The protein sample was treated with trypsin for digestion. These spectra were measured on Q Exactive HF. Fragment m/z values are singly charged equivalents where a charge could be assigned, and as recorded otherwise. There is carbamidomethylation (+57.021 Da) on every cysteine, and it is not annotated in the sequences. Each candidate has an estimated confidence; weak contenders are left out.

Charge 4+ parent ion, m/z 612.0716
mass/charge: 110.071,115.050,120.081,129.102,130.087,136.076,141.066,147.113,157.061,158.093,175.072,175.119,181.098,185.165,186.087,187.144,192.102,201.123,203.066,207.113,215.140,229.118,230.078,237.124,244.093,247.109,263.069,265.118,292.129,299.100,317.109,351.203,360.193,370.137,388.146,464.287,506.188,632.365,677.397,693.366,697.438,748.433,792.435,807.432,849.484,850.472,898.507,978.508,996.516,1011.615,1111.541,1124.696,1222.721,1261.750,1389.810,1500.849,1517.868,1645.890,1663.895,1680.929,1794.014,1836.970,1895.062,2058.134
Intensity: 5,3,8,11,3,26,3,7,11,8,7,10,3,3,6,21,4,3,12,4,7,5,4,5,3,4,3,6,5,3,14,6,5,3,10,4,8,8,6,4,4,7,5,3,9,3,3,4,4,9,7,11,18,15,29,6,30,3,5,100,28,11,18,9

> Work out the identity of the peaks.
175.12 -> y1 +R; 697.44 -> y6; 1011.62 -> y9 +ASR; 1124.70 -> y10 +L; 1261.75 -> y11 +H; 1389.81 -> y12 +Q; 1517.87 -> y13 +Q; 1680.93 -> y14 +Y; 1794.01 -> y15 +I; 1895.06 -> y16 +T; 632.37 -> y16^3; 2058.13 -> y17 +Y; 203.07 -> b2 +SD; 317.11 -> b3 +N; 388.15 -> b4 +A; 158.09 -> y1-NH3; 1500.85 -> y13-NH3; 1663.90 -> y14-NH3; 299.10 -> b3-H2O; 370.14 -> b4-H2O; 175.07 -> a2; 186.09 -> int(NA); 187.14 -> int(TI-CO); 215.14 -> int(TI); 230.08 -> int(DN); 237.12 -> int(YT-CO); 247.11 -> int(YT-H2O); 265.12 -> int(YT); 292.13 -> int(YQ); 110.07 -> immonium H; 136.08 -> immonium Y

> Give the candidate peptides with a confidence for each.
SDNAYTIYQQHLASRPVNVLR
Confidence: 0.99

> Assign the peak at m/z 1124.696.
At m/z 1124.696 the ion is y10, which denotes the last 10 residues (LASRPVNVLR), charge 1+.

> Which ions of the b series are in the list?
b2, b3 and b4.